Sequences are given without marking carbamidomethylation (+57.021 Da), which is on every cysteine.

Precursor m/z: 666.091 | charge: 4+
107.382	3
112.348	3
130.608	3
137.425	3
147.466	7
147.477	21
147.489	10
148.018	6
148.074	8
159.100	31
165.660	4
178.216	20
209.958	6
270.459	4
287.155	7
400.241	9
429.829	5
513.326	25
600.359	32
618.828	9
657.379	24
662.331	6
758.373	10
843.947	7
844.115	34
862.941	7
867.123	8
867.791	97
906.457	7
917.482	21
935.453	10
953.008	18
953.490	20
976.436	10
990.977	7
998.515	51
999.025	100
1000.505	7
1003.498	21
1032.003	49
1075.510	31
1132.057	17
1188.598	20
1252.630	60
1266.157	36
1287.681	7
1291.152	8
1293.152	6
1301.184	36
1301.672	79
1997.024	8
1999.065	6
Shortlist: {"DETQGPLAM[Oxidation]TVHLLANSGHGSLLQR": "firm, 99%"}
Elemental formula: C112H185N35O38S; Explained intensity: 43%; Bond coverage: 13 of 24; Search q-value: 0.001; Order not shown by the fragments: E2-L7, T10-L13, L14-N16, G18-H19
Assignments:
107.382	3 = ?
112.348	3 = ?
130.608	3 = ?
137.425	3 = ?
147.466	7 = ?
147.477	21 = ?
147.489	10 = ?
148.018	6 = ?
148.074	8 = ?
159.100	31 = z1+
165.660	4 = ?
178.216	20 = ?
209.958	6 = ?
270.459	4 = ?
287.155	7 = z2+
400.241	9 = z3+
429.829	5 = ?
513.326	25 = z4+
600.359	32 = z5+
618.828	9 = z12++
657.379	24 = z6+
662.331	6 = ?
758.373	10 = c7+
843.947	7 = z16++
844.115	34 = z24+++
862.941	7 = c16++
867.123	8 = ?
867.791	97 = ?
906.457	7 = c17++
917.482	21 = z17++
935.453	10 = ?
953.008	18 = z18++
953.490	20 = ?
976.436	10 = c9+
990.977	7 = ?
998.515	51 = ?
999.025	100 = ?
1000.505	7 = ?
1003.498	21 = c19++
1032.003	49 = c20++
1075.510	31 = c21++
1132.057	17 = c22++
1188.598	20 = c23++
1252.630	60 = c24++
1266.157	36 = ?
1287.681	7 = ?
1291.152	8 = ?
1293.152	6 = ?
1301.184	36 = ?
1301.672	79 = ?
1997.024	8 = ?
1999.065	6 = ?

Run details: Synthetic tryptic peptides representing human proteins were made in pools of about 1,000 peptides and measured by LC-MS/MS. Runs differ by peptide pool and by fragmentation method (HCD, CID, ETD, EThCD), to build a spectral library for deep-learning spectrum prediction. Instrument: Orbitrap Fusion ETD; fragmentation: ETD. Sample: chemically synthesised peptides.